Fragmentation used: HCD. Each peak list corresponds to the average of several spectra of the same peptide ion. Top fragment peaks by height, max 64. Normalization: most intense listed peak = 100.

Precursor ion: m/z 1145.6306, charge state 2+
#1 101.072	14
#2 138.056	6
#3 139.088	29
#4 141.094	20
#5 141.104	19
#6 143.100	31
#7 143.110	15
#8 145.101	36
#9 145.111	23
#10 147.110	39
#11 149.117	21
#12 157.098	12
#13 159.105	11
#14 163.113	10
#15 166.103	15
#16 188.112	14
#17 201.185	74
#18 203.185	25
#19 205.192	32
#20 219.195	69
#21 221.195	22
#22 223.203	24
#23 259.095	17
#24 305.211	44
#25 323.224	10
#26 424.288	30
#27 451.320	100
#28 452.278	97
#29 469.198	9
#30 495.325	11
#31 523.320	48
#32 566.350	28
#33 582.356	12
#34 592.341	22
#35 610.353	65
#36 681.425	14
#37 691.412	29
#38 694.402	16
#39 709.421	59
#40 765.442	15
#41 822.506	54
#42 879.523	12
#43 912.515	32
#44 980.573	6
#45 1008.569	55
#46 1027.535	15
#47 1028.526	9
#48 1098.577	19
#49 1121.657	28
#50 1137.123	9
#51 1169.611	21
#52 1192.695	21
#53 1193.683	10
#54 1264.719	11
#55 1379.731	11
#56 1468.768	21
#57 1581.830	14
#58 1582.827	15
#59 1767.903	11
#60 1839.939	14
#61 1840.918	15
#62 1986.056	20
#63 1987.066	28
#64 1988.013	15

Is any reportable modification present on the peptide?
Yes. What should be reported: an iTRAQ 8-plex tag on the N-terminus and an iTRAQ 8-plex tag on K16.

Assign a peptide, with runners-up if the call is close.
(+304.21)-FASVLGEIAADFAQDK(+304.21)
Certainty: secure
Other contenders: nothing close

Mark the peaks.
imm Q = 101.072, tag ion = 305.211, a1+ = 424.288, y1+ = 451.320, b1+ = 452.278, a2+ = 495.325, b2+ = 523.320, y2+ = 566.350, a3+ = 582.356, b3-H2O+ = 592.341, b3+ = 610.353, a4+ = 681.425, b4-H2O+ = 691.412, y3+ = 694.402, b4+ = 709.421, y4+ = 765.442, b5+ = 822.506, b6+ = 879.523, y5+ = 912.515, a7+ = 980.573, b7+ = 1008.569, y6+ = 1027.535, y6+ iso1 = 1028.526, y7+ = 1098.577, b8+ = 1121.657, precursor-NH3++ = 1137.123, y8+ = 1169.611, b9+ = 1192.695, b9+ iso1 = 1193.683, y11+ = 1468.768, y12+ = 1581.830, y12+ iso1 = 1582.827, b15+ = 1839.939, b15+ iso1 = 1840.918

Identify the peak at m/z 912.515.
The peak at m/z 912.515 is y5+: the last 5 residues (FAQDK), charge 1+.